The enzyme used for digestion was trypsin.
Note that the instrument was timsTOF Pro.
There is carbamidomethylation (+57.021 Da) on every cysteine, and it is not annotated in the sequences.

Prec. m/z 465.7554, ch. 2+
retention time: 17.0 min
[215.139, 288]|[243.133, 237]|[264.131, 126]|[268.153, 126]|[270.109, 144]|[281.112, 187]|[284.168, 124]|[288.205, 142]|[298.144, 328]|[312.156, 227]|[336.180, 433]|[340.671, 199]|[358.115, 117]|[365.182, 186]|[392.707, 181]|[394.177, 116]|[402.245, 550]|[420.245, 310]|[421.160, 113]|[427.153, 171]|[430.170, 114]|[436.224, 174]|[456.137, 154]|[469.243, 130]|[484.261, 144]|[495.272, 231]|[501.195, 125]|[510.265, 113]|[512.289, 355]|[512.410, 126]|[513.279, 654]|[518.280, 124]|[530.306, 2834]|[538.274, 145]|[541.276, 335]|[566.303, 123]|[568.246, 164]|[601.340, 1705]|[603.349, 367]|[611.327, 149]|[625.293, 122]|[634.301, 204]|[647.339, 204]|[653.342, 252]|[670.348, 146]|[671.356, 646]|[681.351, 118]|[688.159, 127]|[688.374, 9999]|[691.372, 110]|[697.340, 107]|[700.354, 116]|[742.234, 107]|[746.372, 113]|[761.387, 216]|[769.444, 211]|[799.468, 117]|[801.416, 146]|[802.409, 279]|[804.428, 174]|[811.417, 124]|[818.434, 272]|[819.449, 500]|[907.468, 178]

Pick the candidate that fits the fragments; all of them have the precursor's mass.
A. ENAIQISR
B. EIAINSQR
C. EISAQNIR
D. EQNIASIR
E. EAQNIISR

Best fit: C

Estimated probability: 99%
Fragment ions: a2+ 215.139; b2+ 243.133; y2+ 288.205; b3-H2O+ 312.156; y6-NH3++ 336.180; y3+ 402.245; y4-NH3+ 513.279; y4+ 530.306; y5+ 601.340; b6-H2O+ 625.293; y6-NH3+ 671.356; y6+ 688.374